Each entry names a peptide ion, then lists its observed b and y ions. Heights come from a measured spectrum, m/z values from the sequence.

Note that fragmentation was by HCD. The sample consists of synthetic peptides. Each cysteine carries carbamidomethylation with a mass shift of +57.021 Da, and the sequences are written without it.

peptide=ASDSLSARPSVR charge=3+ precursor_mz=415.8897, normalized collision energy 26
(159.076) 90 [b2]
(175.119) 40 [y1]
(343.209) 20 [y6++]
(386.725) 140 [y7++]
(443.267) 120 [y8++]
(458.272) 40 [y4]
(486.783) 470 [y9++]
(544.296) 999 [y10++]
(587.812) 749 [y11++]

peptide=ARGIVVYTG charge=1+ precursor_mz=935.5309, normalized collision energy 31
(177.087) 171 [y2]
(228.146) 999 [b2]
(285.167) 292 [b3]
(340.150) 317 [y3]
(398.251) 487 [b4]
(497.319) 487 [b5]
(596.388) 731 [b6]
(759.451) 658 [b7]
(860.499) 585 [b8]
(864.494) 171 [y8]

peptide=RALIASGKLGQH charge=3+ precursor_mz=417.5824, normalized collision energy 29
(156.077) 999 [y1]
(227.624) 20 [y4++]
(227.660) 10 [b4++]
(228.146) 30 [b2]
(263.179) 40 [b5++]
(284.135) 30 [y2]
(291.672) 90 [y5++]
(306.695) 20 [b6++]
(320.182) 150 [y6++]
(341.157) 360 [y3]
(341.230) 659 [b3]
(363.698) 240 [y7++]
(399.217) 120 [y8++]
(454.241) 569 [y4]
(454.314) 869 [b4]
(455.795) 180 [b9++]
(484.306) 70 [b10++]
(525.351) 559 [b5]
(548.335) 120 [b11++]
(582.336) 70 [y5]
(612.383) 240 [b6]
(639.357) 210 [y6]
(669.404) 370 [b7]
(726.389) 260 [y7]
(797.426) 110 [y8]

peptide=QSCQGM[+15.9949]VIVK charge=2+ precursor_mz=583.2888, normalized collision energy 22
(147.113) 759 [y1]
(216.098) 200 [b2]
(246.181) 599 [y2]
(359.265) 400 [y3]
(376.129) 200 [b3]
(395.728) 40 [y7++]
(458.334) 170 [y4]
(475.744) 460 [y8++]
(504.187) 40 [b4]
(519.260) 110 [y9++]
(605.369) 90 [y5]
(662.391) 999 [y6]
(790.449) 490 [y7]
(807.312) 30 [b7]
(920.396) 120 [b8]
(950.480) 340 [y8]
(1019.465) 130 [b9]
(1037.512) 100 [y9]